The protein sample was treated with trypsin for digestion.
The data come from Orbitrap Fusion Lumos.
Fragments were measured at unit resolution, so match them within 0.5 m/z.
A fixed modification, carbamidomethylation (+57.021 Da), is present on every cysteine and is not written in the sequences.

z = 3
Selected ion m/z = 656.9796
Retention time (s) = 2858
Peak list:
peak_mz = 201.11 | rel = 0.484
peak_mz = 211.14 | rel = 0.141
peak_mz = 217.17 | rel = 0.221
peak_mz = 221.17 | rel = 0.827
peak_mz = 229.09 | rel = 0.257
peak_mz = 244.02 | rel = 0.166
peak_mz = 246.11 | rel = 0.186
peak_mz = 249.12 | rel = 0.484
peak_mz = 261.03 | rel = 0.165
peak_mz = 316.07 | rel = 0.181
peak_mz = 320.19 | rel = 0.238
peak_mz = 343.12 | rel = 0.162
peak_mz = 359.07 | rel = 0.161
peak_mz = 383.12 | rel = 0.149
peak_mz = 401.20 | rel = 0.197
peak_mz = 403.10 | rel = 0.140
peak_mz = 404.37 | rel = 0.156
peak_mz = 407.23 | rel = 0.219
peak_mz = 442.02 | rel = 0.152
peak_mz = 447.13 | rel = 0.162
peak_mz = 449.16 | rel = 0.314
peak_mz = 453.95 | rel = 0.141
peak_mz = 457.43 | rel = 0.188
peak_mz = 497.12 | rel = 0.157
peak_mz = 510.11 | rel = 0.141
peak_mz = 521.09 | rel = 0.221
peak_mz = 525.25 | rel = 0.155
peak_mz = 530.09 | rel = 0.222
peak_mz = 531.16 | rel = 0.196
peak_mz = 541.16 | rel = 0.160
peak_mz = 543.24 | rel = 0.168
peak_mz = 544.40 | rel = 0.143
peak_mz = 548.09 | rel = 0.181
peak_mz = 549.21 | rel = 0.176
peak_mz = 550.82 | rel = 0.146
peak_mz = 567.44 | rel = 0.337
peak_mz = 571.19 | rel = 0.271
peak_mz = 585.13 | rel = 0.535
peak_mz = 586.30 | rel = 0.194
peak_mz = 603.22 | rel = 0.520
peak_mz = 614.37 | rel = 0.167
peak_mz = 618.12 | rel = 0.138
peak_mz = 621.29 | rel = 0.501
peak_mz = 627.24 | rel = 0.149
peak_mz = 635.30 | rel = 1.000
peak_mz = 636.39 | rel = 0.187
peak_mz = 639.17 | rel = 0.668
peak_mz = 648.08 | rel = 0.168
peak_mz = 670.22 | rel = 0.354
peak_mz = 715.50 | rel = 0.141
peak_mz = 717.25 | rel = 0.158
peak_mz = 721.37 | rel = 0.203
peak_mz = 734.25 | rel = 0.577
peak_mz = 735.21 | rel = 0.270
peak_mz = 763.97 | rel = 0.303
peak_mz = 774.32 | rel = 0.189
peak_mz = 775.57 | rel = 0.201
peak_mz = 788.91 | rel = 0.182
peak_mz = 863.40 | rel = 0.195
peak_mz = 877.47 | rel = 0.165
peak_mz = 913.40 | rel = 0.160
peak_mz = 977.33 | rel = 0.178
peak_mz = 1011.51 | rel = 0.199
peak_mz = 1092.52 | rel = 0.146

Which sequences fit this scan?
1. TFAEVTDLDNEVNNM[Oxidation]LK: 99%

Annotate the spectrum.
a2 = 221.17, b2 = 249.12, b3 = 320.19, y3 = 407.23, b4 = 449.16, y10^2+ = 603.22, a6 = 621.29, y5 = 635.30, y5 13C = 636.39, y6 = 734.25, y6 13C = 735.21, y7 = 863.40, b8 = 877.47, y9 = 1092.52

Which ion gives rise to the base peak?
What appears at m/z 635.30 is y5, namely the last 5 residues (NNMLK), charge 1+.

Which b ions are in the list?
b2, b3, b4 and b8.

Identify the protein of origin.
Laminin subunit gamma-1 (LAMC1, P11047), residues 1450 to 1466.